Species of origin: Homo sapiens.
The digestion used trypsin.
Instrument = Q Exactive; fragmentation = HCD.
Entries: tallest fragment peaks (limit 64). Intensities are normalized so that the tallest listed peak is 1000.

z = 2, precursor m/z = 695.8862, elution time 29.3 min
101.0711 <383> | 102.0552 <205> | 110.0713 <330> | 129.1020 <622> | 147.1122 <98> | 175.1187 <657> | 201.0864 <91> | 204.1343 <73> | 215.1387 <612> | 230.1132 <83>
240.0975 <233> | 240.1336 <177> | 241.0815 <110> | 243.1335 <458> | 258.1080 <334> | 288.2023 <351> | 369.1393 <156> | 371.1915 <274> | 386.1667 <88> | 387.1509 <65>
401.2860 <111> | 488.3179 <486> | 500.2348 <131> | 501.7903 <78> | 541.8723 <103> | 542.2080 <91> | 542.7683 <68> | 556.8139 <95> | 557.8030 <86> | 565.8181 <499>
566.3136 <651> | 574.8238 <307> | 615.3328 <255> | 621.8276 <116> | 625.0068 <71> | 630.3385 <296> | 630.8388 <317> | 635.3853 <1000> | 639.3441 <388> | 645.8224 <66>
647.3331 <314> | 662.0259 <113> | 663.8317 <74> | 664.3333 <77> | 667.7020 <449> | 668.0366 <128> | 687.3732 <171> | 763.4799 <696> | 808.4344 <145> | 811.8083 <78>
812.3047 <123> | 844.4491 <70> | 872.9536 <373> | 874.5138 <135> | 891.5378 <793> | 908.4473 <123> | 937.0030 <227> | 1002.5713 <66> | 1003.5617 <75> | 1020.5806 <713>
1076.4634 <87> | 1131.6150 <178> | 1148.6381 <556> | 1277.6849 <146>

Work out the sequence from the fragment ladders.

Precursor record: m/z 695.8862 | charge 2+ | neutral mass 1389.758 Da.

Starting from water plus a proton (19.018), the y series reads from the C-terminus:
y1 175.1187: +156.1009 = R
y2 288.2023: +113.0836 = L/I
y3 401.2860: +113.0837 = L/I
y4 488.3179: +87.0319 = S
y5 635.3853: +147.0674 = F
y6 763.4799: +128.0946 = K
y7 891.5378: +128.0579 = Q
y8 1020.5806: +129.0428 = E
y9 1148.6381: +128.0575 = Q
y10 1277.6849: +129.0468 = E
The whole peptide (MH+) lies 113.08 above the last y ion, matching L/I

Take a proton (1.007) as the start and read the b series from the N-terminus:
b2 243.1335: +242.1262 = possibly E + L/I, or K + N (order not shown)
b3 371.1915: +128.0580 = Q
b4 500.2348: +129.0433 = E

Result: IEQEQKFSIIR, 1389.762 Da (calculated). The ladders do not distinguish L from I.

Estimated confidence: highly likely, 90%
Not ruled out: IEQEQKFTVIR [less likely, 10%]
Peak identities (top candidate):
175.1187 → y1+
288.2023 → y2+
401.2860 → y3+
488.3179 → y4+
635.3853 → y5+
763.4799 → y6+
891.5378 → y7+
1020.5806 → y8+
1148.6381 → y9+
574.8238 → y9++
1277.6849 → y10+
639.3441 → y10++
243.1335 → b2+
371.1915 → b3+
500.2348 → b4+
874.5138 → y7-NH3+
1002.5713 → y8-H2O+
1003.5617 → y8-NH3+
501.7903 → y8-H2O++
1131.6150 → y9-NH3+
565.8181 → y9-H2O++
566.3136 → y9-NH3++
630.3385 → y10-H2O++
215.1387 → a2+
687.3732 → parent-NH3++
230.1132 → int. EQ-CO
240.0975 → int. EQ-H2O
258.1080 → int. EQ
369.1393 → int. EQE-H2O
386.1667 → int. QEQ
387.1509 → int. EQE
101.0711 → imm(Q)
102.0552 → imm(E)
630.8388 → y10-H2O++ iso1